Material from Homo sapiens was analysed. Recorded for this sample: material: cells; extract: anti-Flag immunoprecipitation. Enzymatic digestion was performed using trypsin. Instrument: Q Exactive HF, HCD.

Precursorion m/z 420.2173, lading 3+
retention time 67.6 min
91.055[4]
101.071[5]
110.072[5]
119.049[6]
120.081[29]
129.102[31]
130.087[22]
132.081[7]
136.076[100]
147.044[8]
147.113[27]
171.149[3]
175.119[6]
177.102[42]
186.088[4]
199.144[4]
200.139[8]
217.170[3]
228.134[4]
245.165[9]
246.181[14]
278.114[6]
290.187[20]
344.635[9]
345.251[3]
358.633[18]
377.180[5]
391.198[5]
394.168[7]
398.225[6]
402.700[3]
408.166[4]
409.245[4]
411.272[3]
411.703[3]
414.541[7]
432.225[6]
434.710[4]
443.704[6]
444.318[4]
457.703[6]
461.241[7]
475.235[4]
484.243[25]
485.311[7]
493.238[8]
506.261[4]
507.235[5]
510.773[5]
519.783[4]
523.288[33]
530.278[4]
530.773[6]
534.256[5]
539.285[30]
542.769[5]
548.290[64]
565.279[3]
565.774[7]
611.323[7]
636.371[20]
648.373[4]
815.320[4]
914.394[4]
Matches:
1. YGQISEVVVVK, carrying a calcium ion in place of two protons (+37.947 Da) at an undetermined site [90%]
Source protein: Cold-inducible RNA-binding protein (CIRBP, Q14011) | Protein's organism: Homo sapiens
Peak assignments:
91.055[4] ?
101.071[5] imm Q
110.072[5] ?
119.049[6] ?
120.081[29] ?
129.102[31] y1-H2O
130.087[22] y1-NH3
132.081[7] ?
136.076[100] imm Y
147.044[8] ?
147.113[27] y1
171.149[3] ?
175.119[6] ?
177.102[42] ?
186.088[4] ?
199.144[4] ?
200.139[8] ?
217.170[3] ?
228.134[4] ?
245.165[9] ?
246.181[14] y2
278.114[6] ?
290.187[20] ?
344.635[9] ?
345.251[3] y3
358.633[18] ?
377.180[5] ?
391.198[5] ?
394.168[7] ?
398.225[6] ?
402.700[3] ?
408.166[4] ?
409.245[4] ?
411.272[3] ?
411.703[3] ?
414.541[7] precursor-NH3^3+
432.225[6] ?
434.710[4] ?
443.704[6] ?
444.318[4] y4
457.703[6] ?
461.241[7] ?
475.235[4] ?
484.243[25] ?
485.311[7] ?
493.238[8] ?
506.261[4] ?
507.235[5] ?
510.773[5] y9-H2O^2+
519.783[4] y9^2+
523.288[33] ?
530.278[4] ?
530.773[6] ?
534.256[5] ?
539.285[30] y10-H2O^2+
542.769[5] ?
548.290[64] y10^2+
565.279[3] ?
565.774[7] ?
611.323[7] ?
636.371[20] ?
648.373[4] ?
815.320[4] b7
914.394[4] b8